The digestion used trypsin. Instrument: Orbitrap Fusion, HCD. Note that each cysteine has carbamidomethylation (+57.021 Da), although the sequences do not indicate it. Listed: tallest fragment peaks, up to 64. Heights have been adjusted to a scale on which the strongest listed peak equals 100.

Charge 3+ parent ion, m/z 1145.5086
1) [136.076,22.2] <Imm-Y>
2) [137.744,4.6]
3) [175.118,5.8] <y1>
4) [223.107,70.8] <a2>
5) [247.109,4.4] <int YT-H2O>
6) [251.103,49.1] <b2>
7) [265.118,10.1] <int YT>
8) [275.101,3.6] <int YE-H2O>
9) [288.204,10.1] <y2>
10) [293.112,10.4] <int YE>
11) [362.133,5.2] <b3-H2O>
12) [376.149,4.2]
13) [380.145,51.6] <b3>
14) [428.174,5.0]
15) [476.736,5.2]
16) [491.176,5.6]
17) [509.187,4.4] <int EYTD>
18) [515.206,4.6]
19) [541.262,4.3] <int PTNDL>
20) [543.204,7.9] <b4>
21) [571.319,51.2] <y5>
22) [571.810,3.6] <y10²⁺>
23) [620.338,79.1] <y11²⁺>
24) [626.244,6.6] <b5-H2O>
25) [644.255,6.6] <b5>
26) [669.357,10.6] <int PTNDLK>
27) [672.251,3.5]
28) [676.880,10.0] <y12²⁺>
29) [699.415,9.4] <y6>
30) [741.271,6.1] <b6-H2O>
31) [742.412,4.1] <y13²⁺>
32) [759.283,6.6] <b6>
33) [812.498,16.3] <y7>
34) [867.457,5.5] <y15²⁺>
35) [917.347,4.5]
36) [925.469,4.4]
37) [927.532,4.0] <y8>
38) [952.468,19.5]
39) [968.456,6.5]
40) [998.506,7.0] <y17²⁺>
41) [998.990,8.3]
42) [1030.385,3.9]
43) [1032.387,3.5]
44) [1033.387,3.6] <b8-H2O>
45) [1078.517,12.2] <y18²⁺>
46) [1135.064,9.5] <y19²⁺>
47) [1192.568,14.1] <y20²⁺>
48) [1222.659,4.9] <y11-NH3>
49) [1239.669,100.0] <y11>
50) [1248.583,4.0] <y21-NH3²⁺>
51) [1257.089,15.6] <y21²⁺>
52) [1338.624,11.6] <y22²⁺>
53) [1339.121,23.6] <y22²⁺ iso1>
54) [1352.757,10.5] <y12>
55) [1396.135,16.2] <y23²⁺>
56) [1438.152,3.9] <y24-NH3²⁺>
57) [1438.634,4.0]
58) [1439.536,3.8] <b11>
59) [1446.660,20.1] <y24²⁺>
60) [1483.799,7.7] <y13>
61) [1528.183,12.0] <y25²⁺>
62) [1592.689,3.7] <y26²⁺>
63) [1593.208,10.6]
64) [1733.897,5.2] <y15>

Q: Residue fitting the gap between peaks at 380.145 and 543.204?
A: The peaks are 163.059 apart, matching tyrosine (Y) with residue mass 163.063.

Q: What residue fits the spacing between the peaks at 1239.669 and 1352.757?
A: The residue mass of leucine or isoleucine (L/I) is 113.084, which matches the gap of 113.088.

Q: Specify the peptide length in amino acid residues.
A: The peptide is 28 residues long.

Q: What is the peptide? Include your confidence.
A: SYEYTDYEDLCFDSYMIPTNDLKPGELR - confident, 99%

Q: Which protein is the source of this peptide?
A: Cytochrome c oxidase subunit 2 (Mt-co2, P00406), residues 107 to 134.